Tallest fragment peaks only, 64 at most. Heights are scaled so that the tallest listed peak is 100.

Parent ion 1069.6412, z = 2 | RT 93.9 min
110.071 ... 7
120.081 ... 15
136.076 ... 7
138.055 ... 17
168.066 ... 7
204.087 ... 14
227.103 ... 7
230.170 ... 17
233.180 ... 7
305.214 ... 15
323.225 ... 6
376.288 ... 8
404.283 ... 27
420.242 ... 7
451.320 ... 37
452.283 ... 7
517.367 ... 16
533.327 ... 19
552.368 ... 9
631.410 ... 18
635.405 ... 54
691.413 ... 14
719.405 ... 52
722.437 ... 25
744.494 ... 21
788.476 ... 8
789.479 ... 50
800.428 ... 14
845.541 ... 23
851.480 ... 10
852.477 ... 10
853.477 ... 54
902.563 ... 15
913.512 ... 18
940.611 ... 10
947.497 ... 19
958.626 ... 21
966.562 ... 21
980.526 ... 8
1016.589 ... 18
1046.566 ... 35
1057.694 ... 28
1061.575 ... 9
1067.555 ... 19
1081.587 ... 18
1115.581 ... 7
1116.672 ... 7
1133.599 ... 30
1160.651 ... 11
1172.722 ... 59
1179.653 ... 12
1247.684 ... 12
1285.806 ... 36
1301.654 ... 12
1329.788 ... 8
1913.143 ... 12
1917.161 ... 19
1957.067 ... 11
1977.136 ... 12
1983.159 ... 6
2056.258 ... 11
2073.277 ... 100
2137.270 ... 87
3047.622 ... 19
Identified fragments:
- tag ion, 305.21
- a1, 376.29
- b1, 404.28
- y1, 451.32
- b2, 517.37
- y2, 552.37
- b3, 631.41
- y3-CH4SO, 635.41
- b4, 744.49
- y5-CH4SO, 789.48
- b5, 845.54
- y5, 853.48
- y6-CH4SO, 902.56
- b6-H2O, 940.61
- b6, 958.63
- y6, 966.56
- b7, 1057.69
- y7, 1081.59
- b8, 1172.72
- b9, 1285.81
First choice: [TMTpro]-VLNLTLVDLPGM[Oxidation]TK[TMTpro], probability 55%; or [TMTpro]-VLNLTLVDLP[Oxidation]GMTK[TMTpro], probability 45%
The doubt is over which residue is modified.
Source protein: Dynamin-1 (Dnm1, P21575)

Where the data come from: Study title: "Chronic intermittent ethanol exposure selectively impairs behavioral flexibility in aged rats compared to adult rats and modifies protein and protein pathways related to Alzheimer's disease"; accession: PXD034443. Sampled organism(s): Rattus norvegicus. Sample conditions: material: hippocampus; time: young adult (8 weeks old at start); tmt mix: ethanol gavage and water gavage rats; fraction: 22. The sample was digested using trypsin. Instrument | Q Exactive HF.